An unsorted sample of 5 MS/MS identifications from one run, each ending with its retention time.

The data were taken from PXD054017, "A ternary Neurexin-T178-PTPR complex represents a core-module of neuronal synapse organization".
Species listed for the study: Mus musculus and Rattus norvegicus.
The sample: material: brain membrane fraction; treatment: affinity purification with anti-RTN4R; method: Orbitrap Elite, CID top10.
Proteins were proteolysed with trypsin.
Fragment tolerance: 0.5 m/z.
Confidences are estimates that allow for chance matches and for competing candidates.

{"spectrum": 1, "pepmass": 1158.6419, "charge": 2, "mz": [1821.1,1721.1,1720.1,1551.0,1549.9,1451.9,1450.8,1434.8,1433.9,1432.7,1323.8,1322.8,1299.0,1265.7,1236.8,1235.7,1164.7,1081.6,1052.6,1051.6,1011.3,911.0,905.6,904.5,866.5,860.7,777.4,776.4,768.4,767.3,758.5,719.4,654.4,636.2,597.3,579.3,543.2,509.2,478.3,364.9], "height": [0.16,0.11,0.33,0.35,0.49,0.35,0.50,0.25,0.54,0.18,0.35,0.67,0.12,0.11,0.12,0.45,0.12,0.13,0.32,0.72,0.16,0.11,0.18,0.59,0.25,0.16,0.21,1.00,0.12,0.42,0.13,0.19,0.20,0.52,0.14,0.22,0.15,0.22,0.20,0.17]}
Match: [Gln->pyro-Glu]-QIASLTGLVQSALFKGPITSSSK - 0.99
Explained peaks: y8 (776.4), y10 (1051.6), y13 (1322.8), y9 (904.5), y14 (1450.8), y15 (1549.9), y12 (1235.7), b8 (767.3), y15 M+1 (1551.0), y13 M+1 (1323.8), y14 M+1 (1451.9), y17 (1720.1), y10 M+1 (1052.6), b9 (866.5), b6-H2O (579.3), y5 (509.2), y8 M+1 (777.4), b7 (654.4), b5-H2O (478.3), y7 (719.4), y14-H2O (1432.7), y9 M+1 (905.6), y20^2+ (1011.3), y17^2+ (860.7), y18 (1821.1), b6 (597.3), y8-H2O (758.5), b11 (1081.6), y12 M+1 (1236.8), y11 (1164.7), b8 M+1 (768.4), b13 (1265.7), y17 M+1 (1721.1), y18^2+ (911.0)
Elution time: 81.2 minutes

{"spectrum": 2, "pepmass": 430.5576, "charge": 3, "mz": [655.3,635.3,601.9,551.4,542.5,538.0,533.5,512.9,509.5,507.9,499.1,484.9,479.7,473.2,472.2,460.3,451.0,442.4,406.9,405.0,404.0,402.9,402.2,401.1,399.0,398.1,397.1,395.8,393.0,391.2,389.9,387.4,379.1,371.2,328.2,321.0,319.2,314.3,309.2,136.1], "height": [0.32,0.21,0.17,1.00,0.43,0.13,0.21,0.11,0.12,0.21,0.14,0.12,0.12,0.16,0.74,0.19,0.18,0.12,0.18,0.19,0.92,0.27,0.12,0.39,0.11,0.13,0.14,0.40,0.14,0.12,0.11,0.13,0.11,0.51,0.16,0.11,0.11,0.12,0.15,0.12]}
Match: STSKNHYTPVR - 0.99
Explained peaks: y9^2+ (551.4), b4 (404.0), y4 (472.2), y3 (371.2), b6 (655.3), y5 (635.3), y8^2+ (507.9), b4 M+1 (405.0), b8^2+ (460.3), y10^2+ (601.9), y4 M+1 (473.2), b6^2+ (328.2), imm(Y) (136.1), b6-H2O^2+ (319.2)
Elution time: 14.0 minutes

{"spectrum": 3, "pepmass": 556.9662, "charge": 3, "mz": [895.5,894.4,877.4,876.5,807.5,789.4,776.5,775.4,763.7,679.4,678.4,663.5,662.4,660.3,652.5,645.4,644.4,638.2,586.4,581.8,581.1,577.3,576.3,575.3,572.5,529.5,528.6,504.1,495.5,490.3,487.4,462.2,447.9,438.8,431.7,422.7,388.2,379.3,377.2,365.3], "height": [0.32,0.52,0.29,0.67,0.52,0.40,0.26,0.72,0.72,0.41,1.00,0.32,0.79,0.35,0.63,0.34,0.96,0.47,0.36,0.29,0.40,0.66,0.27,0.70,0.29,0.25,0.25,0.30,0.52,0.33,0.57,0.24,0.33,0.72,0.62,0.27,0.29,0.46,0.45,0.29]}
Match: RYAALSLSETSLTEK - 0.99
Explained peaks: y6 (678.4), b6-H2O (644.4), b6 (662.4), b7 (775.4), b5 (575.3), y5 (577.3), b8^2+ (431.7), y8 (894.4), y7 (807.5), y3 (377.2), y6 M+1 (679.4), b6-H2O M+1 (645.4), y4 (490.3), y8^2+ (447.9), b6 M+1 (663.5), y8 M+1 (895.5), y9^2+ (504.1), b7^2+ (388.2), b5 M+1 (576.3), b8-H2O^2+ (422.7), b7 M+1 (776.5), b4 (462.2)
Elution time: 46.5 minutes

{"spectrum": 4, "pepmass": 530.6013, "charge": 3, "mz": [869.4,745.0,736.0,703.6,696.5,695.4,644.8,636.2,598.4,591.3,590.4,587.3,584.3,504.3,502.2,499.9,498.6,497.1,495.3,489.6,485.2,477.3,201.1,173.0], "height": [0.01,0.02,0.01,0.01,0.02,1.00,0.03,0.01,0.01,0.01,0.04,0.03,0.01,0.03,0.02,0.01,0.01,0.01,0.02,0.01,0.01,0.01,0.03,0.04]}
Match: TVTDFC[Carbamidomethyl]YLLDKSK - 0.99
Explained peaks: y11^2+ (695.4), a2 (173.0), y5 (590.4), y9^2+ (587.3), y10^2+ (644.8), b2 (201.1), y12^2+ (745.0), y5 M+1 (591.3)
Elution time: 55.8 minutes

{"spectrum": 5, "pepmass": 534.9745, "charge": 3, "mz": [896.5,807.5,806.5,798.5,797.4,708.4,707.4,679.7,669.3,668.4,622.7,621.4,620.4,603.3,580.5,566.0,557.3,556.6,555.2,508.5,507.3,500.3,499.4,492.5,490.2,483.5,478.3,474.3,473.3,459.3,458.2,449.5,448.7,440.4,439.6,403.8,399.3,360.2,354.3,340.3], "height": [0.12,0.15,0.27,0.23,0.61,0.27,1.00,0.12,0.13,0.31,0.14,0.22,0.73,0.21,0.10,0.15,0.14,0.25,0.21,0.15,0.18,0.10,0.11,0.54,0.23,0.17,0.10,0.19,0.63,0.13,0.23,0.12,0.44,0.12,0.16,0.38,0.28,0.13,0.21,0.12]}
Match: KLSEPLEVSFINVK - 0.99
Explained peaks: y6 (707.4), y5 (620.4), y4 (473.3), b7 (797.4), b9^2+ (492.5), b8^2+ (448.7), y7^2+ (403.8), b6 (668.4), b7^2+ (399.3), y6 M+1 (708.4), y7 (806.5), b7 M+1 (798.5), b4 (458.2), y5 M+1 (621.4), y6^2+ (354.3), y4 M+1 (474.3), b10^2+ (566.0), y7 M+1 (807.5), b11^2+ (622.7), b6 M+1 (669.3), y3 (360.2), b8 (896.5), b12^2+ (679.7)
Elution time: 57.4 minutes